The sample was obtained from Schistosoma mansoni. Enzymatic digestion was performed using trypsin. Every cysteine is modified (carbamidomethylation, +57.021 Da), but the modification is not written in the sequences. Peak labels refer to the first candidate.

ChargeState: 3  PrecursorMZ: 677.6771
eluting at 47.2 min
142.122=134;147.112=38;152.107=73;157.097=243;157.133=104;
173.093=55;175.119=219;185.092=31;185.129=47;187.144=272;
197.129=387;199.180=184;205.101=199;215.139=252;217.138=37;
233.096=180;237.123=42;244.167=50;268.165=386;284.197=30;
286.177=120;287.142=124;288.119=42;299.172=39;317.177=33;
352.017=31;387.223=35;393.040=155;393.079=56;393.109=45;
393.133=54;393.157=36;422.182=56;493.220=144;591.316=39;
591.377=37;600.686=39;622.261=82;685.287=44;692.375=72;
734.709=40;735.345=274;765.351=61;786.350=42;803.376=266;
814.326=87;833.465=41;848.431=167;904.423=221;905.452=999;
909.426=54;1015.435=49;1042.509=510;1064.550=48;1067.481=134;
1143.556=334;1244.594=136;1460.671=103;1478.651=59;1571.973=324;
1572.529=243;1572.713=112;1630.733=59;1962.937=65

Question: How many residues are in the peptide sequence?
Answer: 19 amino acid residues.

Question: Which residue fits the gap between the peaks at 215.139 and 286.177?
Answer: The peaks are 71.038 apart, matching alanine (A) with residue mass 71.037.

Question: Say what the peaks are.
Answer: 175.119 (y1); 422.182 (y3); 493.220 (y4); 622.261 (y5); 735.345 (y6); 848.431 (y7); 905.452 (y8); 1042.509 (y9); 1143.556 (y10); 1244.594 (y11); 1460.671 (y13); 215.139 (b2); 286.177 (b3); 197.129 (b2-H2O); 268.165 (b3-H2O); 187.144 (a2); 157.133 (int AL-CO); 173.093 (int TA); 185.129 (int AL); 284.197 (int GLL); 288.119 (int TAD); 387.223 (int TALT)

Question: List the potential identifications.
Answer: LTALTADTTTHGLLEACSR
Reliability: secure

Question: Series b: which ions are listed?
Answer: b2 and b3.

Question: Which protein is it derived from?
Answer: Putative dynactin subunit (A0A3Q0KGS9), residues 240 to 258.